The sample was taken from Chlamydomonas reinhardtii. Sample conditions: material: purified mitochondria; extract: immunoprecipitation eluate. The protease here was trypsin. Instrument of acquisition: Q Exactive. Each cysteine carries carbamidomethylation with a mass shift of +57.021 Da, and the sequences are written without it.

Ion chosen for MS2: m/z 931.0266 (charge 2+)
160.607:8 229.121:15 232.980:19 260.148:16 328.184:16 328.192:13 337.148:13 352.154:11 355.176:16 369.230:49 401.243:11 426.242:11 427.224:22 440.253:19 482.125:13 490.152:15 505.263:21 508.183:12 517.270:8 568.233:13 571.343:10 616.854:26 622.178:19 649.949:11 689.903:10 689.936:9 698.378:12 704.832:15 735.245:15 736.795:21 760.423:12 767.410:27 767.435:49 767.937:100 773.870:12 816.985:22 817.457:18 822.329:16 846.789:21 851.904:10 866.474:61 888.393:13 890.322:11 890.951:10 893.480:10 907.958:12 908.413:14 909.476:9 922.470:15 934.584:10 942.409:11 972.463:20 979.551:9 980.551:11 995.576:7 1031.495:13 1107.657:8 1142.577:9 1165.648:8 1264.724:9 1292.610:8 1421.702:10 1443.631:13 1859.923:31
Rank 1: VEVPLSEKLPAVTEPPR
Chance of being right: 90%
Modifications: none; Formula: C84H141N21O26; Mass error: +1.6 ppm; Matched intensity: 24%; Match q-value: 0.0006; From protein: Uncharacterized protein (CHLRE_12g509750v5, A8IKI9); Protein positions: 49-65; Organism: Chlamydomonas reinhardtii; Precursor neutral mass: 1860.039 Da; Residues the ladder does not order: V1-E2, P4-E7, P10-A11, V12-E14, P15-R17
Ion assignments: 369.23 is y(3), 698.38 is y(6), 866.47 is y(8), 979.55 is y(9), 1107.66 is y(10), 767.44 is y(14)++, 816.99 is y(15)++, 229.12 is b(2), 328.18 is b(3), 995.58 is b(9), 980.55 is y(9) isotope